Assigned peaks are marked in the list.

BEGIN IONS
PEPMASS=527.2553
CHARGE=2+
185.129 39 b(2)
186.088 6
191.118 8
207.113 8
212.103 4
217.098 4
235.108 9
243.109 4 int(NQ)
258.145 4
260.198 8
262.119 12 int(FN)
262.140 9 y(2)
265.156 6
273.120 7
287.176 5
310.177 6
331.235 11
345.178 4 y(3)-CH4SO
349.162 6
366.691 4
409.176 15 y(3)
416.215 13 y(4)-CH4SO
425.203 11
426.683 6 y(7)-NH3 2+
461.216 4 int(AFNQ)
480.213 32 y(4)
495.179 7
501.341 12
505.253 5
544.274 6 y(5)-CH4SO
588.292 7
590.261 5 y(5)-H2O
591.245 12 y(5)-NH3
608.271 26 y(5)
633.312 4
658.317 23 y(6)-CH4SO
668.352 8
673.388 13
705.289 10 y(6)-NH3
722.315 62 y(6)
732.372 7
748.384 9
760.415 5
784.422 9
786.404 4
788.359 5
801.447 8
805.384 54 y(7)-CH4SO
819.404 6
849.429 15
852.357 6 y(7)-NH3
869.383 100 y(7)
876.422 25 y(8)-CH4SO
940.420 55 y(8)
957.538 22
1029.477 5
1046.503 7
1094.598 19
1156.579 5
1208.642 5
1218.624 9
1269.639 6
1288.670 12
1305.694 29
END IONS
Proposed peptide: LAFNQAM[Oxidation]DK
How sure: high
Modifications: oxidation on M7 | Calculated monoisotopic mass: 1052.4961 Da | Precursor error: -0.0 ppm | Intensity explained: 60% | Protein match: Transcription elongation factor SPT6 (SPT6, P23615)

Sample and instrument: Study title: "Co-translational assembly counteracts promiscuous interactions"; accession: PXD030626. The sample analysed here came from Saccharomyces cerevisiae. Recorded for this sample: material: affinity pull-down eluate. Cleavage enzyme: trypsin. Instrument for these spectra: Orbitrap Fusion Lumos. Fragment peaks have been charge-reduced to 1+ wherever their charge could be determined.